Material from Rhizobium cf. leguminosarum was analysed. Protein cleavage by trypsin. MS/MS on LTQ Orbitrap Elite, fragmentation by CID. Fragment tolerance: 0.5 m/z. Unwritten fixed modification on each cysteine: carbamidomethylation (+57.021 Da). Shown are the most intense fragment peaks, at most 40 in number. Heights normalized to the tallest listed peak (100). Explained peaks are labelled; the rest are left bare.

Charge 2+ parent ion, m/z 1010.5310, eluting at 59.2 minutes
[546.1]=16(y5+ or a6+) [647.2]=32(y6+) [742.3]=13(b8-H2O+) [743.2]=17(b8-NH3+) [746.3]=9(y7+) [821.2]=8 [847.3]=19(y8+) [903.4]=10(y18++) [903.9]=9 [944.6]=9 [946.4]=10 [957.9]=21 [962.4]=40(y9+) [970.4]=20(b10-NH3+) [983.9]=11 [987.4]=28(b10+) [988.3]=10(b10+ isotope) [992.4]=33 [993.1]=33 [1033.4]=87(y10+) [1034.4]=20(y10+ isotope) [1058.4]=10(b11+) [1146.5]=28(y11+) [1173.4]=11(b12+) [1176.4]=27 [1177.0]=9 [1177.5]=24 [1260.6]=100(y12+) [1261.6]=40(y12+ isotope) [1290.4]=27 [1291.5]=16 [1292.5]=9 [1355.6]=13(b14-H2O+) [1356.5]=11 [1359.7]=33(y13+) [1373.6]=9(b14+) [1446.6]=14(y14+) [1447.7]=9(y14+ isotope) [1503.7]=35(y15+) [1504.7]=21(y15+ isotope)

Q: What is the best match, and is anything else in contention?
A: ITNSTGSVNIADTVTGQTIK - 0.99

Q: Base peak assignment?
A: m/z 1260.6 represents y12+, namely the last 12 residues (NIADTVTGQTIK), charge 1+.